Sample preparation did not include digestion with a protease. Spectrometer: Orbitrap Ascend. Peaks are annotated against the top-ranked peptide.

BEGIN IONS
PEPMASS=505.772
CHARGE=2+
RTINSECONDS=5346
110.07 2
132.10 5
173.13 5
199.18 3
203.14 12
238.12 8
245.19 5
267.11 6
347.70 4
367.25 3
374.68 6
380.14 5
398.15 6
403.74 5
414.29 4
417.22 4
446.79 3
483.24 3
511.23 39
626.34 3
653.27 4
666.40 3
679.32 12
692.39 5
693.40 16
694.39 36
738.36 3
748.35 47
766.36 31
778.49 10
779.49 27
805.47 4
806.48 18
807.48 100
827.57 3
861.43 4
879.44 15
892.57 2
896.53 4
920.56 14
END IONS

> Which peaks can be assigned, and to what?
mz,ion
132.10,y1 +I
245.19,y2 +L
267.11,b2 +HE
398.15,b3 +M
511.23,b4 +L
679.32,b6 +PA
766.36,b7 +S
879.44,b8 +L
380.14,b3-H2O
748.35,b7-H2O
374.68,b7-H2O^2
861.43,b8-H2O
483.24,a4
738.36,a7
110.07,H immonium

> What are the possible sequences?
  HEMLPASLI [99%]

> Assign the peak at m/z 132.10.
m/z 132.10 corresponds to y1, i.e. the last residue (I), charge 1+.

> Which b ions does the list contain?
b2, b3, b4, b6, b7 and b8.

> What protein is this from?
6-phosphogluconate dehydrogenase, decarboxylating (PGD, P52209), residues 435 to 443.